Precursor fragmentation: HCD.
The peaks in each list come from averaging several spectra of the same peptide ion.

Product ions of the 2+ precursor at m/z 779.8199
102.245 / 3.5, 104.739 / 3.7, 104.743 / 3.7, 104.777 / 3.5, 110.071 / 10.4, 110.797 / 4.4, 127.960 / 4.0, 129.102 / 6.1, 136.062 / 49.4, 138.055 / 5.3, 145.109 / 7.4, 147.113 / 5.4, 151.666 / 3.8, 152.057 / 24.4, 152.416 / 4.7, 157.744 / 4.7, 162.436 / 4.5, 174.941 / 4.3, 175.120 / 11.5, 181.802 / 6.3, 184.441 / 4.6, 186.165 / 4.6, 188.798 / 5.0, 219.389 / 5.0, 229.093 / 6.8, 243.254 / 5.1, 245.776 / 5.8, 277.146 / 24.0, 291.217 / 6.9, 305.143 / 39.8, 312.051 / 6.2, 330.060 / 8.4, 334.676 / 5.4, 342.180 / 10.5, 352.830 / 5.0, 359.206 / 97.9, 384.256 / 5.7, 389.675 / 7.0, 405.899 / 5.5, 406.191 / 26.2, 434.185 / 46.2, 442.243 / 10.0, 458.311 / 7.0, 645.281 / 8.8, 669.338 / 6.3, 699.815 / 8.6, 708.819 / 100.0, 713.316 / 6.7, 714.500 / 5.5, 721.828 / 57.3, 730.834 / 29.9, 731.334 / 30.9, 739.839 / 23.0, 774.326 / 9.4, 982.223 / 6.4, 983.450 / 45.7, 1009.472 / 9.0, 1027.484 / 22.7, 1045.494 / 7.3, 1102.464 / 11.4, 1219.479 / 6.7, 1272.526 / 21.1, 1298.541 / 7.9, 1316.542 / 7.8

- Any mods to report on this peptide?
  Yes (an iTRAQ 4-plex tag on the N-terminus, carbamidomethylation on C1 and phosphorylation on T9).

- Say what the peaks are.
  175.120 -> y1, 359.206 -> y3, 305.143 -> b1, 434.185 -> b2, 645.281 -> b4, 774.326 -> b5, 342.180 -> y3-NH3, 442.243 -> y4-H3PO4, 1027.484 -> y10-H3PO4, 1102.464 -> b9-H3PO4, 277.146 -> a1, 406.191 -> a2, 730.834 -> prec-H3PO4 2+, 145.109 -> tag ion, 731.334 -> prec-H3PO4 2+ M+1

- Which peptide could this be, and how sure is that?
  (+144.10)-C(+57.02)EPNEGSTT(+79.97)PSR
How sure: highly likely
Not ruled out: (+144.10)-C(+57.02)EPNEGS(+79.97)TTPSR (less likely)

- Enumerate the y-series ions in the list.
  y1 and y3.

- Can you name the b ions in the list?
  b1, b2, b4 and b5.

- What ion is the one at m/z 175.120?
  The ion y1 gives the peak at m/z 175.120; it corresponds to the last residue (R), charge 1+.